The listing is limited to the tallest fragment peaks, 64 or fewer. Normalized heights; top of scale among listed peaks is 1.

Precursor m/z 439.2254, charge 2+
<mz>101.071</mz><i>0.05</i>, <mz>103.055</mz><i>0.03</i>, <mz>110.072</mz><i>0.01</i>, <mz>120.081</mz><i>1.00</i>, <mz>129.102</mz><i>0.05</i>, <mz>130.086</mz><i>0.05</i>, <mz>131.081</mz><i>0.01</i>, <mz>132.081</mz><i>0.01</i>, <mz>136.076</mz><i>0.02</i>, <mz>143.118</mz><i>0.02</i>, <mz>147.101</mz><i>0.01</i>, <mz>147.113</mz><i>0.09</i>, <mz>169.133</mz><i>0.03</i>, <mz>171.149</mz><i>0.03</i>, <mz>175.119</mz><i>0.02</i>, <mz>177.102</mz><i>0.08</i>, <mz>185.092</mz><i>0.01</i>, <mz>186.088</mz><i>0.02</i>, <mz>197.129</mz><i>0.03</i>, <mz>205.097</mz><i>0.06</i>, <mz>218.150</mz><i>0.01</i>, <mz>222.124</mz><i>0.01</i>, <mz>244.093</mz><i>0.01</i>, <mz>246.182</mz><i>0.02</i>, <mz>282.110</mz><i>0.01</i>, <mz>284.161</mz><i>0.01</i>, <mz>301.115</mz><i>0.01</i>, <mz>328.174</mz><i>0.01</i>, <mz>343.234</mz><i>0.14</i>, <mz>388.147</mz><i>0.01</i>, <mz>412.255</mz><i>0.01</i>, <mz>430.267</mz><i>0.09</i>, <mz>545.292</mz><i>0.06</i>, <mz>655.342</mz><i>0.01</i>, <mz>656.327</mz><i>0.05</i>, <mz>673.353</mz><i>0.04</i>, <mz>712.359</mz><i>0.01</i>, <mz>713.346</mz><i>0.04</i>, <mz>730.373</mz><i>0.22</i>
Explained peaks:
  147.113 y1
  246.182 y2
  343.234 y3
  430.267 y4
  545.292 y5
  673.353 y6
  730.373 y7
  205.097 b2
  129.102 y1-H2O
  130.086 y1-NH3
  412.255 y4-H2O
  655.342 y6-H2O
  656.327 y6-NH3
  328.174 y6-H2O^2
  712.359 y7-H2O
  713.346 y7-NH3
  177.102 a2
  169.133 internal-PV-CO
  185.092 internal-SP
  186.088 internal-GQ
  197.129 internal-PV
  244.093 internal-QD
  284.161 internal-SPV
  301.115 internal-GQD
  388.147 internal-GQDS
  101.071 immonium Q
  120.081 immonium F
Interpretation: FGQDSPVK
P(correct): 99%
Chemical formula: C39H60N10O13 | Calculated monoisotopic mass: 876.4341 Da | Precursor mass error: +2.4 ppm | Explained intensity: 92% | Cleavages seen: 7 of 7 | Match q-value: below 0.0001 | Species: Chlamydomonas reinhardtii

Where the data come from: The sample was sourced from Chlamydomonas reinhardtii. Conditions of this sample: strain: 21gr (CC-1690, mt+); genotype: wild type; material: cilia. The peptides result from digestion with trypsin. Acquisition details: instrument Q Exactive HF, fragmentation HCD.